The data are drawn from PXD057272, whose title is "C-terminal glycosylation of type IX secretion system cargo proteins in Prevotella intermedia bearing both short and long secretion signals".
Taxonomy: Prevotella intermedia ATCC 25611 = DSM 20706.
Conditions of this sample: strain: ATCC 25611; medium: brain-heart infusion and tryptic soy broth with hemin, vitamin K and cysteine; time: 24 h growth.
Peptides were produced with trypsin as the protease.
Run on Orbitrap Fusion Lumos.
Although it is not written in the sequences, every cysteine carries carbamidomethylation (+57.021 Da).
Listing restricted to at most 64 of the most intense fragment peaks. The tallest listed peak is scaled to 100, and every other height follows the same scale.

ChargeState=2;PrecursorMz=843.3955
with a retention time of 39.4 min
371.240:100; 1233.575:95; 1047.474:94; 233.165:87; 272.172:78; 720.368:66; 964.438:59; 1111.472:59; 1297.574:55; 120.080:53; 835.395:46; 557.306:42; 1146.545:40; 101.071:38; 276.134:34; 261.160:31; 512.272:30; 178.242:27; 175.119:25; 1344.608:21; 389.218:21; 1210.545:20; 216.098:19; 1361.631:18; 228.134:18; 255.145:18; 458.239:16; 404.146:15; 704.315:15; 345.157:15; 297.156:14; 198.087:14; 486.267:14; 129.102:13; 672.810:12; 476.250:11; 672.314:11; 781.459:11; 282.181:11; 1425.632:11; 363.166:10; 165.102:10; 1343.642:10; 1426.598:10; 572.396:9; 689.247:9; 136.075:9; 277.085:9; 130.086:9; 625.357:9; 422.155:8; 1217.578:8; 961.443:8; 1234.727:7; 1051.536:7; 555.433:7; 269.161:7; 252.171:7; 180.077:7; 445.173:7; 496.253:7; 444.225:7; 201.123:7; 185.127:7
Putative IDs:
1. LFQSVM[Oxidation]EDYADVPR (0.99)
Modifications: oxidation on M6 | Formula: C74H112N18O25S | Mass error: -0.1 ppm | Matched intensity: 78% | Cleavages seen: 12 of 13 | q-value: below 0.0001 | Order taken from the database: L1-F2
Peaks accounted for: 101.071 is Imm-Q, 120.080 is Imm-F, 136.075 is Imm-Y, 175.119 is y1, 198.087 is QS-H2O internal, 216.098 is QS internal, 233.165 is a2, 255.145 is y2-NH3, 261.160 is b2, 272.172 is y2, 276.134 is FQ internal, 277.085 is M[Oxidation]E internal, 345.157 is FQS-H2O internal, 363.166 is FQS internal, 371.240 is y3, 389.218 is b3, 458.239 is b4-H2O, 476.250 is b4, 486.267 is y4, 557.306 is y5, 704.315 is y12-H2O^2+, 720.368 is y6, 835.395 is y7, 964.438 is y8, 1047.474 is y9-CH4SO, 1111.472 is y9, 1146.545 is y10-CH4SO, 1210.545 is y10, 1233.575 is y11-CH4SO, 1297.574 is y11, 1361.631 is y12-CH4SO, 1425.632 is y12